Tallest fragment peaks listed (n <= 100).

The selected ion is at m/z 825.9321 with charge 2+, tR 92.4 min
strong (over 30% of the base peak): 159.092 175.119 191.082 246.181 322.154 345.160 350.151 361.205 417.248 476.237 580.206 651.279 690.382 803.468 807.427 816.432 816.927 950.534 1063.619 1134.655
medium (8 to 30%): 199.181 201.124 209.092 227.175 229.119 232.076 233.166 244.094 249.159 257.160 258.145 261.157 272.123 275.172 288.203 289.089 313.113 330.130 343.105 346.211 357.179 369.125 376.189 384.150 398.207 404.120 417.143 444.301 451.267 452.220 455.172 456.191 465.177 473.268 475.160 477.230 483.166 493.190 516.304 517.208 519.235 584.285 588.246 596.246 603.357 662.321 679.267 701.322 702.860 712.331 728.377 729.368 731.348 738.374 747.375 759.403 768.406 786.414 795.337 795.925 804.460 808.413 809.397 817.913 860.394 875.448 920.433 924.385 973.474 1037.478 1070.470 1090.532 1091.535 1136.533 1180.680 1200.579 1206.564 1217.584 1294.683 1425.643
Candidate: IDQC(cam)ALFISSVAAQK
Chance of being right: 99%
Not ruled out: none
Formula: C72H119N19O23S; Theoretical neutral mass: 1649.8447 Da; Precursor mass error: +3.0 ppm; Cleavages seen: 11 of 14; Protein match: Beta-ureidopropionase (101737692, A0A8R1WJ61); Protein positions: 33-47; Species: Bombyx mori
Peak identities:
201.124  a2
229.119  b2
257.160  y2-H2O
258.145  y2-NH3
275.172  y2
345.160  internal-C(cam)AL
346.211  y3
357.179  b3
417.248  y4
475.160  internal-DQC(cam)A
517.208  b4
588.246  b5
603.357  y6
690.382  y7
701.322  b6
702.860  y13-H2O 2+
803.468  y8
816.927  p-H2O 2+
950.534  y9
1063.619  y10
1134.655  y11
1217.584  b11-NH3
1294.683  y12

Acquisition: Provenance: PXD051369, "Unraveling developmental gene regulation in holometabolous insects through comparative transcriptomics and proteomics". The sample was taken from Bombyx mori. Recorded for this sample: material: whole animal; time: egg, freshly laid (white); stage: egg. Peptides were produced with trypsin as the protease. The fragmentation method was HCD, and the measurements were made on Orbitrap Exploris 480.